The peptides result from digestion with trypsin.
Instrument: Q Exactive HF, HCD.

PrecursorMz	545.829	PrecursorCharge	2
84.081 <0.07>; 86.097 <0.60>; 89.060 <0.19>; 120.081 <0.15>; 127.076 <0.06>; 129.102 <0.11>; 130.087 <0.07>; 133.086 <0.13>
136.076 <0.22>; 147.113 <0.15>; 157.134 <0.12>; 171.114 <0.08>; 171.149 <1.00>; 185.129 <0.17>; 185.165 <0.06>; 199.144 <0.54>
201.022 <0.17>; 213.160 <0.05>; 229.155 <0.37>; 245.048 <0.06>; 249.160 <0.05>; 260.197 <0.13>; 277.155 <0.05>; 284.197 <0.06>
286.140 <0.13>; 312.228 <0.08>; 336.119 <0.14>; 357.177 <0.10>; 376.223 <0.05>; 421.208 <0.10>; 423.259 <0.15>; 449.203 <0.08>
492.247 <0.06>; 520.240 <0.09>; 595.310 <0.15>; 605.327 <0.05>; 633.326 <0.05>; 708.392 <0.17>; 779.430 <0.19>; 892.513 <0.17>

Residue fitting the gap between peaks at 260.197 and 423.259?
The residue matching the gap of 163.062 is tyrosine (Y), residue mass 163.063.

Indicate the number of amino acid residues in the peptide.
Residue count: 10.

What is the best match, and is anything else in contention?
VVLALGDYLK
Assignment confidence: 0.99
Not ruled out: -

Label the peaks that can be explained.
171.149: a2
86.097: L/I immonium
199.144: b2
136.076: Y immonium
779.430: y7
708.392: y6
892.513: y8
185.129: internal LA
595.310: y5
147.113: y1
423.259: y3
336.119: internal GDY
286.140: internal LGD
260.197: y2
157.134: internal LA-CO
129.102: y1-H2O
357.177: internal ALGD
312.228: b3
449.203: internal LGDY
171.114: internal LG
84.081: K-NH3 immonium
130.087: y1-NH3
185.165: internal VL-CO
284.197: internal VLA
249.160: internal YL-CO
213.160: internal VL
277.155: internal YL

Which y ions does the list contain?
y1, y2, y3, y5, y6, y7 and y8.

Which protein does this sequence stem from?
RNA helicase (PF3D7_1468700, Q8IKF0), residues 110 to 119.

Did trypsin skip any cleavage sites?
It has none.